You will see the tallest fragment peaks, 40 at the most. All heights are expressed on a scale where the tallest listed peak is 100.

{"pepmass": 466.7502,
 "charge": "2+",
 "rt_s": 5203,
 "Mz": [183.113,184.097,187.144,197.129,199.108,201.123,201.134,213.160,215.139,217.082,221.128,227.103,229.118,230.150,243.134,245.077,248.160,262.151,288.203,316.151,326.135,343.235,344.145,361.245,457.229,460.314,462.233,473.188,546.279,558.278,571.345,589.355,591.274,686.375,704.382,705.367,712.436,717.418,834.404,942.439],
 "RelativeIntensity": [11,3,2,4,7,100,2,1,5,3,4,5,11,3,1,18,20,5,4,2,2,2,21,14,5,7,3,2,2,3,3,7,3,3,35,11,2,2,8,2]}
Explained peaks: y_2 +TK at 248.160, y_3 +L at 361.245, y_4 +V at 460.314, y_5 +E at 589.355, y_6 +D at 704.382, b_2 +DL at 229.118, b_3 +D at 344.145, b_4 +E at 473.188, y_2-H2O at 230.150, y_3-H2O at 343.235, y_5-H2O at 571.345, y_6-H2O at 686.375, b_3-H2O at 326.135, a_2 at 201.123, a_3 at 316.151, int. LT-CO at 187.144, int. LT-H2O at 197.129, int. VL at 213.160, int. LT at 215.139, int. DE-CO at 217.082, int. DE at 245.077, int. LDEV at 457.229
Best match: DLDEVLTK (0.99)
Modified residues: none
Elemental formula: C40H69N9O16
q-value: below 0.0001

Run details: Sample from Chlorobaculum tepidum TLS. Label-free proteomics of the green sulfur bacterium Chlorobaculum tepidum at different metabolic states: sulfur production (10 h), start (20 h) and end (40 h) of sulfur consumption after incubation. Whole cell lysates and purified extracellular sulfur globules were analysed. Recorded for this sample: material: whole cell lysate; time: 20 hours post incubation. The digesting enzyme was trypsin. The peptide ions were fragmented by HCD.